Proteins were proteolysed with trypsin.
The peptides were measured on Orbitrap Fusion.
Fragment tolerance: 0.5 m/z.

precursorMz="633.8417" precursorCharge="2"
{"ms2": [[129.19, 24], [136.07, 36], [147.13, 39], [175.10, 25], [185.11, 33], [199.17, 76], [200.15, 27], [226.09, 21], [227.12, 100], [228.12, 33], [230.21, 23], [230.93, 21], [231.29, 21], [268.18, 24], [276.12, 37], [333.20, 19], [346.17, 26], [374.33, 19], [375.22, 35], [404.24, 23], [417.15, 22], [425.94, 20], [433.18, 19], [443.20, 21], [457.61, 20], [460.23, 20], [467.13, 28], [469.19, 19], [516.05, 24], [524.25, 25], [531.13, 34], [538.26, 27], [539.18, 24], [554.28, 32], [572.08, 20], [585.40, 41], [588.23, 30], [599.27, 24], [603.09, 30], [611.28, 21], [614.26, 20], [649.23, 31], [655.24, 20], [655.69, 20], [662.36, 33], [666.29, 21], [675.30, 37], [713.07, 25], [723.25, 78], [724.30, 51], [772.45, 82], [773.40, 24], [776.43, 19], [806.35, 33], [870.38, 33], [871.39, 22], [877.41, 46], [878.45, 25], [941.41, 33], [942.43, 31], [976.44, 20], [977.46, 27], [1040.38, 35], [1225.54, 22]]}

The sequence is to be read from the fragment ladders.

The 2+ precursor ion, m/z 633.8417, has neutral mass 1265.669 Da.

y ladder (C-terminus first), start = water + proton (19.018):
y1 147.13: +128.11 = K/Q
y2 276.12: +128.99 = E
y3 375.22: +99.10 = V
y4 538.26: +163.04 = Y
y5 666.29: +128.03 = K/Q
y6 723.25: +56.96 = G
y7 870.38: +147.13 = a mass that would fit F, or M(+15.99)
y8 941.41: +71.03 = A
y9 1040.38: +98.97 = V
From the last y ion to the intact peptide (MH+): 226.30 = a gap that could be E + P, or L/I + L/I

Partial sequence: <gap 226.30>VA<gap 147.13>G(K/Q)YVE(K/Q).

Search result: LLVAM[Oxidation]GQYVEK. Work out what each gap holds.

LL accounts for the 226.30 gap (calc. 226.168).
M[Oxidation] accounts for the 147.13 gap (calc. 147.035).
Calculated mass 1265.669 Da; observed 1265.669 Da.

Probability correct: 99%
Fragment matches: y1 (147.13), y2 (276.12), y3 (375.22), y4 (538.26), y5 (666.29), y6 (723.25), y7 (870.38), y8 (941.41), y9 (1040.38), b2 (227.12), a2 (199.17), imm Y (136.07), y7 13C (871.39)